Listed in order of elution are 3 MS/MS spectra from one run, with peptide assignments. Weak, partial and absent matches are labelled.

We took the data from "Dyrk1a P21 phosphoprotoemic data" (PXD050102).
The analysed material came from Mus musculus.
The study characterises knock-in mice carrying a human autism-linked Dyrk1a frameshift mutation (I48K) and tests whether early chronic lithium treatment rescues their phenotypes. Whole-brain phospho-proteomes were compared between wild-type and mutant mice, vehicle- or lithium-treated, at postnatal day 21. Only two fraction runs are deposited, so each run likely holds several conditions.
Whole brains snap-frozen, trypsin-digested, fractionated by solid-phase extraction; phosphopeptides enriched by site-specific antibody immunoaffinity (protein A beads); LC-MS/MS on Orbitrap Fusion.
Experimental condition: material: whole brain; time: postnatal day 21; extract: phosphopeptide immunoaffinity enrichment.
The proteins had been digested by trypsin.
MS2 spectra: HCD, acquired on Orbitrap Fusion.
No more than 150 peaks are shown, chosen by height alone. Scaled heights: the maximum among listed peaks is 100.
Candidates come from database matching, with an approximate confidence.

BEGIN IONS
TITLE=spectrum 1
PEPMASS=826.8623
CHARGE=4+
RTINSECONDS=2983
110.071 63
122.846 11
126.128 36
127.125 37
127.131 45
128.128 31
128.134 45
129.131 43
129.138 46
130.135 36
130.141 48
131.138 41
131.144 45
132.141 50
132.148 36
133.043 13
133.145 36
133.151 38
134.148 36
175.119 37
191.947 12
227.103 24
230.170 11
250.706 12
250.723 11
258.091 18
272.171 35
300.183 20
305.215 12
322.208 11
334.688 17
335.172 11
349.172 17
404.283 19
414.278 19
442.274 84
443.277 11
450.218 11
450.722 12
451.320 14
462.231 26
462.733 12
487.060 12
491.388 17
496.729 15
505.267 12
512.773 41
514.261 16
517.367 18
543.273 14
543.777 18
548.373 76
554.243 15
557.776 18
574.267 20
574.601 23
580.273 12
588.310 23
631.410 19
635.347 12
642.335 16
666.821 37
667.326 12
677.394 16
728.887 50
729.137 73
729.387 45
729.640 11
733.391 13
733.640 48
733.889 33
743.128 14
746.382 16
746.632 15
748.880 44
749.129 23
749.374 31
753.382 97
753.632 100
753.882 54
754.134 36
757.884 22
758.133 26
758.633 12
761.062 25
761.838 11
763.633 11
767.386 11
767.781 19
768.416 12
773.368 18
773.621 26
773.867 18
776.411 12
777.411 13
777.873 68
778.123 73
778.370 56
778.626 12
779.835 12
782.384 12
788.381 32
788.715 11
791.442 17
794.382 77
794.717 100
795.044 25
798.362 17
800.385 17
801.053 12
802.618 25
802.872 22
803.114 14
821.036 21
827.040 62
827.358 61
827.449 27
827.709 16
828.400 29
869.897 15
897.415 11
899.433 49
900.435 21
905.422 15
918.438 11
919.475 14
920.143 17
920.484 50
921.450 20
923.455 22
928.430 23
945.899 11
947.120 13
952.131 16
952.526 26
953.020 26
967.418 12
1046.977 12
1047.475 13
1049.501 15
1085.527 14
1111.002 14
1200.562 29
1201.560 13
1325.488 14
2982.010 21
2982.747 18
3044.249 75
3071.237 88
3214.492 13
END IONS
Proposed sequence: [+304.2071]-TSPADHGGSVGS[+79.9663]ES[+79.9663]GGSAVDSVAGEHSVSGR (prob. 25%) / [+304.2071]-TSPADHGGSVGS[+79.9663]ESGGS[+79.9663]AVDSVAGEHSVSGR (prob. 20%) / [+304.2071]-TSPADHGGSVGSES[+79.9663]GGS[+79.9663]AVDSVAGEHSVSGR (prob. 20%) / something else (prob. 35%)
These differ only in where the modification sits.
Identified fragments, taking the likeliest candidate: y1+ = 175.119; y5+ = 505.267; y6+ = 642.335; y9+ = 899.433; y9++ = 450.218; y11+ = 1085.527; y11++ = 543.273; y12+ = 1200.562; b5+ = 776.411; b8++ = 514.261; b9++ = 557.776; H immonium = 110.071; whole tag = 305.215; reporter ion = 126.128; reporter ion = 127.125; reporter ion = 127.131; reporter ion = 128.128; reporter ion = 128.134; reporter ion = 129.131; reporter ion = 129.138; reporter ion = 130.135; reporter ion = 130.141; reporter ion = 131.138; reporter ion = 131.144; reporter ion = 132.141; reporter ion = 132.148; reporter ion = 133.145; reporter ion = 133.151; reporter ion = 134.148; y9++ isotope = 450.722; y11++ isotope = 543.777; y9+ isotope = 900.435; y12+ isotope = 1201.560

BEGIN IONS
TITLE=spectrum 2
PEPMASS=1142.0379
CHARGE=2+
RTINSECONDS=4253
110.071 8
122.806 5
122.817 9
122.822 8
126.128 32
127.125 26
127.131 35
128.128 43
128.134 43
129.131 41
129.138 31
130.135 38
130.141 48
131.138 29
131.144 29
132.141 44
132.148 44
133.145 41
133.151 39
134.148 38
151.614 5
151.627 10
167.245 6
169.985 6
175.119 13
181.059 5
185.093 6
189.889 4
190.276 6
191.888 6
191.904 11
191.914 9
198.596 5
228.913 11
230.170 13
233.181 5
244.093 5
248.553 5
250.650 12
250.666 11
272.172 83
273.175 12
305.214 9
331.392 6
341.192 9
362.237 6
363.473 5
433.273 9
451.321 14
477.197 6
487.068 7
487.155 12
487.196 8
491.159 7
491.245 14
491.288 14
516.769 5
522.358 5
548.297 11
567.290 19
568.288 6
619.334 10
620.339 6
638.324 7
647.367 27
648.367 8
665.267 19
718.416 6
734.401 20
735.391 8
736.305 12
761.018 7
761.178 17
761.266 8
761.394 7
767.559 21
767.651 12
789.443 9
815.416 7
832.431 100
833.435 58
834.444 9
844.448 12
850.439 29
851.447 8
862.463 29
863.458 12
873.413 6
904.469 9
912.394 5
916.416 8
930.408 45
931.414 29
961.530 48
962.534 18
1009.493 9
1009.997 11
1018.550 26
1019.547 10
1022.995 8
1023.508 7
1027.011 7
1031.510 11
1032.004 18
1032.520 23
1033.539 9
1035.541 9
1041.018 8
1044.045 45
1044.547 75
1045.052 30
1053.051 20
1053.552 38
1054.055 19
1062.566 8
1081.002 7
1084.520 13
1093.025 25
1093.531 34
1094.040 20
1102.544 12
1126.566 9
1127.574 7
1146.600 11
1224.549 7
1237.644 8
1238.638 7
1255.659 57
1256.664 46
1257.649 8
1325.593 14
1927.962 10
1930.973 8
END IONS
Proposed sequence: [+304.2071]-GEGVSQVGPGT[+79.9663]PPAPES[+79.9663]PR (prob. 90%)
Modifications: a TMTpro tag on the N-terminus, phosphorylation on T11 and phosphorylation on S17; Elemental formula: C85[13C]7H150N24[15N]2O37P2; Theoretical neutral mass: 2282.0306 Da
Identified fragments: y1+ = 175.119; y2+ = 272.172; y5+ = 665.267; y6+ = 736.305; y8+ = 930.408; b1+ = 362.237; b3+ = 548.297; b4+ = 647.367; b5+ = 734.401; b6+ = 862.463; b7+ = 961.530; b8+ = 1018.550; y3-H3PO4+ = 341.192; y5-H3PO4+ = 567.290; y6-H3PO4+ = 638.324; y8-H3PO4+ = 832.431; y8-H2O+ = 912.394; y12-H3PO4+ = 1224.549; b6-H2O+ = 844.448; b11-H3PO4+ = 1255.659; whole tag = 305.214; reporter ion = 126.128; reporter ion = 127.125; reporter ion = 127.131; reporter ion = 128.128; reporter ion = 128.134; reporter ion = 129.131; reporter ion = 129.138; reporter ion = 130.135; reporter ion = 130.141; reporter ion = 131.138; reporter ion = 131.144; reporter ion = 132.141; reporter ion = 132.148; reporter ion = 133.145; reporter ion = 133.151; reporter ion = 134.148; y2+ isotope = 273.175; b4+ isotope = 648.367; y8-H3PO4+ isotope = 833.435; y8-H3PO4+ 2nd isotope = 834.444; b6+ isotope = 863.458; y8+ isotope = 931.414; b7+ isotope = 962.534; b8+ isotope = 1019.547; b11-H3PO4+ isotope = 1256.664

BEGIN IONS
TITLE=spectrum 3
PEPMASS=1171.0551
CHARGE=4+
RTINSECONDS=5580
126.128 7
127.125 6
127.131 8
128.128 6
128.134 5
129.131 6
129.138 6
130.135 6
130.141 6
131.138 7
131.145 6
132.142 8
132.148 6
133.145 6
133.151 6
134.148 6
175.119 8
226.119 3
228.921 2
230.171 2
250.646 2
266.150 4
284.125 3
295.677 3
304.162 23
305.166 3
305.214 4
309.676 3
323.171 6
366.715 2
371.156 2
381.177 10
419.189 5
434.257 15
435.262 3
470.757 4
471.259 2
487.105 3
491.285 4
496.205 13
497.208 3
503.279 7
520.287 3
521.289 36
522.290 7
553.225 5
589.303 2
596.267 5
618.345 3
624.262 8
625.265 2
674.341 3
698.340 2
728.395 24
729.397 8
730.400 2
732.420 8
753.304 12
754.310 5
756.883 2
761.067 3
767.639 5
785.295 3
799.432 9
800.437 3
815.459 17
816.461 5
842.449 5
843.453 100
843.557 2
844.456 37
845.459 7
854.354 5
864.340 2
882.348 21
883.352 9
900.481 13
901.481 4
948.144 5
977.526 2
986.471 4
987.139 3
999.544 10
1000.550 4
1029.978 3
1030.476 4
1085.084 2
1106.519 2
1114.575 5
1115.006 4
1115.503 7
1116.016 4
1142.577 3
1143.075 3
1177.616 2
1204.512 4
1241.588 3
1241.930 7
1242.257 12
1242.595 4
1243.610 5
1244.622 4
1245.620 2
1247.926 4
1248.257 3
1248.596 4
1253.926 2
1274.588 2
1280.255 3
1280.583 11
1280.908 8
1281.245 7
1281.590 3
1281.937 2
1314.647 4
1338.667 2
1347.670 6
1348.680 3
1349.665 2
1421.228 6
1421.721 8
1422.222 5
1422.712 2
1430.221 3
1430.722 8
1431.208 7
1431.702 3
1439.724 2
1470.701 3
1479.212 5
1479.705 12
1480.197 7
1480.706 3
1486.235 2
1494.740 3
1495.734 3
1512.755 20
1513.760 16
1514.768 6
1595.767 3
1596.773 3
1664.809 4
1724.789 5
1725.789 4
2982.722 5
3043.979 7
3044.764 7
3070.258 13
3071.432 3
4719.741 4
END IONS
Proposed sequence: [+304.2071]-ESPPQPPADDGAEEPGSETSDAK[+304.2071]S[+79.9663]TPTAEDVTAPLVDER (prob. 45%) / [+304.2071]-ESPPQPPADDGAEEPGSETSDAK[+304.2071]ST[+79.9663]PTAEDVTAPLVDER (prob. 30%) / [+304.2071]-ESPPQPPADDGAEEPGS[+79.9663]ETSDAK[+304.2071]STPTAEDVTAPLVDER (prob. 10%) / [+304.2071]-ESPPQPPADDGAEEPGSETS[+79.9663]DAK[+304.2071]STPTAEDVTAPLVDER (prob. 10%)
These differ only in where the modification sits.
Identified fragments, taking the likeliest candidate: y1+ = 175.119; y2+ = 304.162; y3+ = 419.189; y6+ = 728.395; y7+ = 799.432; y8+ = 900.481; y9+ = 999.544; y10+ = 1114.575; y11+ = 1243.610; y12+ = 1314.647; y14+ = 1512.755; y14++ = 756.883; y18++ = 1142.577; y25++ = 1479.212; y25+++ = 986.471; y34+++ = 1280.255; b1+ = 434.257; b2+ = 521.289; b3+ = 618.345; b5+ = 843.453; b14+ = 1724.789; y14-H2O+ = 1494.740; y14-NH3+ = 1495.734; y25-H3PO4++ = 1430.221; b2-H2O+ = 503.279; a5+ = 815.459; internal PQ = 226.119; internal PPA = 266.150; internal PAD = 284.125; internal PPQ = 323.171; internal EPGS = 371.156; internal PPAD = 381.177; internal PPADD = 496.205; internal PPADDG = 553.225; whole tag = 305.214; reporter ion = 126.128; reporter ion = 127.125; reporter ion = 127.131; reporter ion = 128.128; reporter ion = 128.134; reporter ion = 129.131; reporter ion = 129.138; reporter ion = 130.135; reporter ion = 130.141; reporter ion = 131.138; reporter ion = 131.145; reporter ion = 132.142; reporter ion = 132.148; reporter ion = 133.145; reporter ion = 133.151; reporter ion = 134.148; y2+ isotope = 305.166; b1+ isotope = 435.262; internal PPADD isotope = 497.208; b2+ isotope = 522.290; y6+ isotope = 729.397; y6+ 2nd isotope = 730.400; y7+ isotope = 800.437; a5+ isotope = 816.461; b5+ isotope = 844.456; b5+ 2nd isotope = 845.459; y8+ isotope = 901.481; y9+ isotope = 1000.550; y18++ isotope = 1143.075; y11+ isotope = 1244.622; y11+ 2nd isotope = 1245.620; y34+++ isotope = 1280.583; y34+++ 2nd isotope = 1280.908; y34+++ 3rd isotope = 1281.245; y25-H3PO4++ isotope = 1430.722; y25++ isotope = 1479.705; y25++ 2nd isotope = 1480.197; y25++ 3rd isotope = 1480.706; y14+ isotope = 1513.760; y14+ 2nd isotope = 1514.768; b14+ isotope = 1725.789